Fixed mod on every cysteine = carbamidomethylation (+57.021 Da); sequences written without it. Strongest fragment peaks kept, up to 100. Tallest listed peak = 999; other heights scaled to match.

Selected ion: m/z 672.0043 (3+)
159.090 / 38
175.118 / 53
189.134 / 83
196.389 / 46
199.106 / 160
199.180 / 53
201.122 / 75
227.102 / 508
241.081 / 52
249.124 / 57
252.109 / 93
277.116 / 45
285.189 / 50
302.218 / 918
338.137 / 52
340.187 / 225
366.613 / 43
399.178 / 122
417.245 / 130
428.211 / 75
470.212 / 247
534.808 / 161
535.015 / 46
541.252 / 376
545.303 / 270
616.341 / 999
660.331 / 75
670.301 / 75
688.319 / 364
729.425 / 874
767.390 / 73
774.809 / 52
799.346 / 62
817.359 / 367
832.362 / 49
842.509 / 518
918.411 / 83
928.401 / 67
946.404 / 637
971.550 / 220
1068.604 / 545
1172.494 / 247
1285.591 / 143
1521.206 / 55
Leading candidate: GGHFAAFEEPELLAQDIR(me)
How sure: probable, 85%
Next best: anything else (outside chance, 15%)
Mods: methylation on R18
Molecular formula: C91H136N24O28
Matched intensity: 91%
Cleavages seen: 15 of 17
Species: Homo sapiens
Order not shown by the fragments: G1-H3
Annotated peaks:
- 189.134: y1
- 199.106: int(EP-CO)
- 227.102: int(EP)
- 249.124: int(FE-CO)
- 252.109: b3
- 277.116: int(FE)
- 285.189: y2-NH3
- 302.218: y2
- 340.187: int(PEL)
- 399.178: b4
- 417.245: y3
- 428.211: int(LAQD)
- 470.212: b5
- 534.808: y9++
- 541.252: b6
- 545.303: y4
- 616.341: y5
- 688.319: b7
- 729.425: y6
- 799.346: b8-H2O
- 817.359: b8
- 842.509: y7
- 918.411: a9
- 928.401: b9-H2O
- 946.404: b9
- 971.550: y8
- 1068.604: y9
- 1172.494: b11
- 1285.591: b12

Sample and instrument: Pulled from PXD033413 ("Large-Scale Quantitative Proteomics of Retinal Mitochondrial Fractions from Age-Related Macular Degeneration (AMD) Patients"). The sample was taken from Homo sapiens. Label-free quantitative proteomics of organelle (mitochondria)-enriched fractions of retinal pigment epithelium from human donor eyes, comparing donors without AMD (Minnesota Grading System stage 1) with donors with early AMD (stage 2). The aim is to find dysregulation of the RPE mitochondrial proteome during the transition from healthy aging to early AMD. The sample: material: retinal pigment epithelium, organelle-enriched fraction; clinical group: no AMD (Minnesota Grading System stage 1). Proteins were proteolysed with trypsin. What were the spectra measured on? Orbitrap Fusion Lumos.